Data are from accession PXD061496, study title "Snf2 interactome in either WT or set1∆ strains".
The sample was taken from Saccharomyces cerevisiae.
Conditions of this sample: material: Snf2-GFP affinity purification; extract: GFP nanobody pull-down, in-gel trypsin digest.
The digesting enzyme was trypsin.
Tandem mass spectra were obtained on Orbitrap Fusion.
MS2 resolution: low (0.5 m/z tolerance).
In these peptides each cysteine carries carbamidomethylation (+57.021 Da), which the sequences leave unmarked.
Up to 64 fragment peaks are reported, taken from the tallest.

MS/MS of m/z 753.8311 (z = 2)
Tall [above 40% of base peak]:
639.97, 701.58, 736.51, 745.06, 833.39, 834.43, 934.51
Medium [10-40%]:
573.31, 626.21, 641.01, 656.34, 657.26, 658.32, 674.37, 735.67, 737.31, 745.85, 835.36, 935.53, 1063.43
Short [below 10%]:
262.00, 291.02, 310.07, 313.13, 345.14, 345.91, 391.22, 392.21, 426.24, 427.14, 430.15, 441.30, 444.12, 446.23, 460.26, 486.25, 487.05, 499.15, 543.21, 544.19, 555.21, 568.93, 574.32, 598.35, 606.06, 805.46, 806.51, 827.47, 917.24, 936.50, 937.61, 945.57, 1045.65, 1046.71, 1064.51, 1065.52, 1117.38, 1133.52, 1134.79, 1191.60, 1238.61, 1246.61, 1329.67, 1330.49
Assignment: LDSQETPS[+27.9949]TEESR
How sure: 50%
Could also be: LDSQETPST[+27.9949]EESR (prob. 35%); another sequence or form (prob. 15%)
Source protein: SWI/SNF complex subunit SWI3 (SWI3, P32591)
Organism: Saccharomyces cerevisiae
Precursor neutral mass: 1505.648 Da
Annotation under the best match: 391.22 [y3]; 426.24 [b4-H2O]; 427.14 [b4-NH3]; 444.12 [b4]; 555.21 [b5-H2O]; 573.31 [b5]; 639.97 [y11^2]; 656.34 [b6-H2O]; 674.37 [b6]; 736.51 [y6]; 745.06 [precursor-H2O^2]; 833.39 [y7]; 834.43 [y7 M+1]; 934.51 [y8]; 935.53 [y8 M+1]; 1063.43 [y9]; 1064.51 [y9 M+1]; 1191.60 [y10]